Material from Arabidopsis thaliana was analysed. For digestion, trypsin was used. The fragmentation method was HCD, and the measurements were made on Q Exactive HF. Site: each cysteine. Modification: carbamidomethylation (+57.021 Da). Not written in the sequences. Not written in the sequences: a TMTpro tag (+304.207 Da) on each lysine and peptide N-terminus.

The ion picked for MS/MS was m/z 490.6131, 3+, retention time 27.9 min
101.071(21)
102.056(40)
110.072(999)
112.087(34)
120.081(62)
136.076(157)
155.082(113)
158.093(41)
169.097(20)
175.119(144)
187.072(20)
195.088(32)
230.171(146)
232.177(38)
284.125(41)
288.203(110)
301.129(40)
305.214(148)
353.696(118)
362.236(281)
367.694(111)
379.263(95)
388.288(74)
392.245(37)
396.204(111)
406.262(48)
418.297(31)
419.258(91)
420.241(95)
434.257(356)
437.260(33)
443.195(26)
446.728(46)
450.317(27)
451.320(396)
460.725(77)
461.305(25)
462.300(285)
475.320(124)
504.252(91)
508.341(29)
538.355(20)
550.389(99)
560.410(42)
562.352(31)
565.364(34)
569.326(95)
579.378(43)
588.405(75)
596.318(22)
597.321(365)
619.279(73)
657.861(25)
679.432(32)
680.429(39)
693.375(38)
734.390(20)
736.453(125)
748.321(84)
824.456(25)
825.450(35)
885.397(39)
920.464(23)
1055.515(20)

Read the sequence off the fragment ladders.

With a charge of 3+, the precursor at m/z 490.6131 amounts to 1468.817 Da as a neutral molecule.

Series: y; read from: C-terminus; start: water plus a proton (19.018):
y1 451.320: +432.302 = K(+304.21)
y2 550.389: +99.069 = V
y3 679.432: +129.043 = E
y4 736.453: +57.021 = G
Final y -> MH+: 733.37 = unidentified residues

b ladder from the N-terminus, baseline proton = 1.007:
b1 434.257: +433.250 = E with the terminal +304.21
b2 597.321: +163.064 = Y

From b 597.321, y 736.453 and the neutral mass: 137.06 = H

The match is the peptide EYHGEVK. Its calculated mass is 1468.817 Da.

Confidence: secure, 99%
Assigned peaks:
- E immonium, 102.056
- H immonium, 110.072
- Y immonium, 136.076
- int GE, 187.072
- int HG, 195.088
- int YH, 301.129
- whole tag, 305.214
- b3^2+, 367.694
- b4^2+, 396.204
- a1, 406.262
- b1, 434.257
- y5^2+, 437.260
- y1, 451.320
- b5^2+, 460.725
- y2, 550.389
- a2, 569.326
- b2, 597.321
- y3, 679.432
- y4, 736.453
Likely co-fragmented peptide: LGIHEDSQNR (3+), giving y1 175.119, b2 475.320, y4 504.252, b3 588.405, y5 619.279, y6 748.321